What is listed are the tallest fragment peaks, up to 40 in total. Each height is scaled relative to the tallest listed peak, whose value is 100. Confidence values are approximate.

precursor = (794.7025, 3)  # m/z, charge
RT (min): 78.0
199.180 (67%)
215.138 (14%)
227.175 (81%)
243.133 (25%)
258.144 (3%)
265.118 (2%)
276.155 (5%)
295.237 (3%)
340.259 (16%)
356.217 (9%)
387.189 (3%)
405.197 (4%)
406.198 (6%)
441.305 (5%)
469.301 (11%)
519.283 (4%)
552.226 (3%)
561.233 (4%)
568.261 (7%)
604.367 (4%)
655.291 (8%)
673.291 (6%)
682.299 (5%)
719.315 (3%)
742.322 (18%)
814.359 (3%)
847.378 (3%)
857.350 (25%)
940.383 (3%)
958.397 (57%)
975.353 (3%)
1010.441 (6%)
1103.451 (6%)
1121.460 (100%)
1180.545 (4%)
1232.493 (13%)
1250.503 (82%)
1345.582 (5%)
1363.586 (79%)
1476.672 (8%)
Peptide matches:
1. QGESPVSEVTSTGLYQEEQEGK (confidence 60%)
Neutral mass: 2381.086 Da
Interpreted peaks:
199.180 (67%) <n/a>
215.138 (14%) <n/a>
227.175 (81%) <n/a>
243.133 (25%) <n/a>
258.144 (3%) <n/a>
265.118 (2%) <n/a>
276.155 (5%) <n/a>
295.237 (3%) <n/a>
340.259 (16%) <n/a>
356.217 (9%) <n/a>
387.189 (3%) <n/a>
405.197 (4%) <n/a>
406.198 (6%) <n/a>
441.305 (5%) <n/a>
469.301 (11%) <n/a>
519.283 (4%) <n/a>
552.226 (3%) <n/a>
561.233 (4%) <n/a>
568.261 (7%) <n/a>
604.367 (4%) <n/a>
655.291 (8%) <n/a>
673.291 (6%) <n/a>
682.299 (5%) <n/a>
719.315 (3%) <y(6)>
742.322 (18%) <n/a>
814.359 (3%) <b(8)>
847.378 (3%) <y(7)>
857.350 (25%) <n/a>
940.383 (3%) <n/a>
958.397 (57%) <n/a>
975.353 (3%) <n/a>
1010.441 (6%) <y(8)>
1103.451 (6%) <n/a>
1121.460 (100%) <n/a>
1180.545 (4%) <y(10)>
1232.493 (13%) <n/a>
1250.503 (82%) <n/a>
1345.582 (5%) <n/a>
1363.586 (79%) <n/a>
1476.672 (8%) <n/a>
Another precursor seems to contribute: LLLEYTDSSYEEK/2 at m/z 795.38, with b(2) 227.175; y(2) 276.155; b(3) 340.259; y(3) 405.197; b(4) 469.301; y(4) 568.261; y(5) 655.291; y(6) 742.322; y(7) 857.350; y(8) 958.397; y(9) 1121.460; y(10) 1250.503; y(11) 1363.586; y(12) 1476.672

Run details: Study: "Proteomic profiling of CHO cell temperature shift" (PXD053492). Sample: Cricetulus griseus. Conditions of this sample: strain: CHO-K1 (monoclonal antibody producing); material: cells; medium: SFM-II; treatment: 37 °C (no shift). The protease used was trypsin. Acquisition details: instrument Orbitrap Eclipse, fragmentation HCD.